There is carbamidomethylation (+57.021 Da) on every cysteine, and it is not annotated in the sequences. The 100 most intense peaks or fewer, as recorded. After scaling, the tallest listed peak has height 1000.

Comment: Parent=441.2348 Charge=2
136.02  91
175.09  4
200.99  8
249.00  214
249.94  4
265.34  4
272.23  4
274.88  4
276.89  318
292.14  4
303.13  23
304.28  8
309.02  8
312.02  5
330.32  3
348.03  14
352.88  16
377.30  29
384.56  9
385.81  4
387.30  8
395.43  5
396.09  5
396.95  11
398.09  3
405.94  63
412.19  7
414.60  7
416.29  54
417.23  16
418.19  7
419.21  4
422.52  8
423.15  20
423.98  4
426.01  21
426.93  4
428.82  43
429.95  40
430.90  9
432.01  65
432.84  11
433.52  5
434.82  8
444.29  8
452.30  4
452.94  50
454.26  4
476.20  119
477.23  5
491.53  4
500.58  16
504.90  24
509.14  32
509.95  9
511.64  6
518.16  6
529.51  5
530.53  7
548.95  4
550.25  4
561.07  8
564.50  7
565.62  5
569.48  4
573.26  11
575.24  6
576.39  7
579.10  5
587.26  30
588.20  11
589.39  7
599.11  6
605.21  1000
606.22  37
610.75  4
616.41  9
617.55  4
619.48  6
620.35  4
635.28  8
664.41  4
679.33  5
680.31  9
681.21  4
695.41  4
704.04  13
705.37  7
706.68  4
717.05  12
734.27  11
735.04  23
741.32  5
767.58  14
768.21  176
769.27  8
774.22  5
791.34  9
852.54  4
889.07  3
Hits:
* LYEVTEK (prob. 0.99)
Precursor mass error: +1.0 ppm | Cleavages seen: 5 of 6 | Taxon: Akkermansia muciniphila | Neutral mass: 880.455 Da | Stretches of unproven order: T5-E6
Peak assignments: imm(Y) at 136.02; a2 at 249.00; b2 at 276.89; y5²⁺ at 303.13; y3 at 377.30; b3 at 405.94; parent-H2O²⁺ at 432.01; y4 at 476.20; y4 13C at 477.23; b4 at 504.90; y5-H2O at 587.26; y5-H2O 13C at 588.20; y5 at 605.21; b6 at 735.04; y6 at 768.21; y6 13C at 769.27

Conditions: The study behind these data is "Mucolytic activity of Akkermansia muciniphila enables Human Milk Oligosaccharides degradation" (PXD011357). Organism: Akkermansia muciniphila ATCC BAA-835. Sample details: strain: Muc T (ATCC BAA-835); material: cells; genotype: wild type; medium: basal medium with 0.5% purified mucin; time: 15 h. Digestion enzyme: trypsin. Instrument used: LTQ Orbitrap. Fragmentation used: CID. Fragment m/z values are accurate only to about 0.5.